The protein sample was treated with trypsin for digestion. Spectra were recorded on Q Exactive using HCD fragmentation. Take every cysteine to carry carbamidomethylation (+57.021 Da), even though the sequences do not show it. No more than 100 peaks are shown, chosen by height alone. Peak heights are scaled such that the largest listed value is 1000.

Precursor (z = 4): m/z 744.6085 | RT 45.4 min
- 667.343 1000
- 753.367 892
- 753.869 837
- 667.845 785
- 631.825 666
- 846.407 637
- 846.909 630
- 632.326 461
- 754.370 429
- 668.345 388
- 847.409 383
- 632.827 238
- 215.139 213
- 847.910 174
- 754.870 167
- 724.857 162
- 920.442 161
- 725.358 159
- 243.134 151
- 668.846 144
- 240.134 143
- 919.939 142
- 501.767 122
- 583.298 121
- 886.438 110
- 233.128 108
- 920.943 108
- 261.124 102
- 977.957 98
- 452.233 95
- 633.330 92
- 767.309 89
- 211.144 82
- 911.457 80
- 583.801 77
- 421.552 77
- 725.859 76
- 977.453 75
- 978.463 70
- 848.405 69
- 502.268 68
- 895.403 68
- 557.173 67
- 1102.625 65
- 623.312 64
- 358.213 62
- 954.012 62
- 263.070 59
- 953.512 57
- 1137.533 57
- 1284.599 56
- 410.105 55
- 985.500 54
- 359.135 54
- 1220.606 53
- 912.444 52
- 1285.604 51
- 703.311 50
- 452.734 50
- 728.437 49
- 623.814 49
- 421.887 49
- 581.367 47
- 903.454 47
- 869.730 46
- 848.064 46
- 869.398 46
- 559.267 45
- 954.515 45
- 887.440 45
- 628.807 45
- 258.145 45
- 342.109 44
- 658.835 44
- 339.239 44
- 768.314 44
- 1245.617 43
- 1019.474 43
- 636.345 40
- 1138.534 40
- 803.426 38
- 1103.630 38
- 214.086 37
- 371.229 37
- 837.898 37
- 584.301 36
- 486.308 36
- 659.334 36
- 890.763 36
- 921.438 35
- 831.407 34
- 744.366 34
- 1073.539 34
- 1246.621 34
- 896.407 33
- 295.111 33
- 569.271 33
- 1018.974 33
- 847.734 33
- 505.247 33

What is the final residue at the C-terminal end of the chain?
R, arginine.

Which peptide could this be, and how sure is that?
LEKPLFM(+15.99)M(+15.99)DFWGDAPYVGGCIAGGRR
Confidence: firm

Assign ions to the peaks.
int(PL): 211.144
a2: 215.139
int(PY-CO): 233.128
int(EK-H2O): 240.134
b2: 243.134
int(EK): 258.145
int(PY): 261.124
int(M(+15.99)D): 263.070
int(FM(+15.99)): 295.111
int(KPL): 339.239
int(PLF): 358.213
int(WGD): 359.135
b3: 371.229
int(M(+15.99)M(+15.99)D): 410.105
y12+++: 421.552
y12+++ iso1: 421.887
y9++: 452.233
y9++ iso1: 452.734
int(KPLF): 486.308
y10++: 501.767
y10++ iso1: 502.268
int(PLFM(+15.99)): 505.247
int(FM(+15.99)M(+15.99)D): 557.173
b9++: 569.271
b5: 581.367
y11++: 583.298
y11++ iso1: 583.801
y11++ iso2: 584.301
y12-NH3++: 623.312
y12-NH3++ iso1: 623.814
y12++: 631.825
y12++ iso1: 632.326
y12++ iso2: 632.827
y12++ iso3: 633.330
y13-NH3++: 658.835
y13-NH3++ iso1: 659.334
y13++: 667.343
y13++ iso1: 667.845
y13++ iso2: 668.345
y13++ iso3: 668.846
y14++: 724.857
y14++ iso1: 725.358
y14++ iso2: 725.859
b6: 728.437
y15++: 753.367
y15++ iso1: 753.869
y15++ iso2: 754.370
y15++ iso3: 754.870
int(PLFM(+15.99)M(+15.99)D): 767.309
int(PLFM(+15.99)M(+15.99)D) iso1: 768.314
y16-NH3++: 837.898
y16++: 846.407
y16++ iso1: 846.909
y16++ iso2: 847.409
y16++ iso3: 847.910
y9-NH3: 886.438
y9-NH3 iso1: 887.440
y9: 903.454
y17++: 919.939
y17++ iso1: 920.442
y17++ iso2: 920.943
y17++ iso3: 921.438
y18++: 977.453
y18++ iso1: 977.957
y18++ iso2: 978.463
y10-NH3: 985.500
b9-CH4SO: 1073.539
b9: 1137.533
b9 iso1: 1138.534
b10-CH4SO: 1220.606
y12-NH3: 1245.617
y12-NH3 iso1: 1246.621
b10: 1284.599
b10 iso1: 1285.604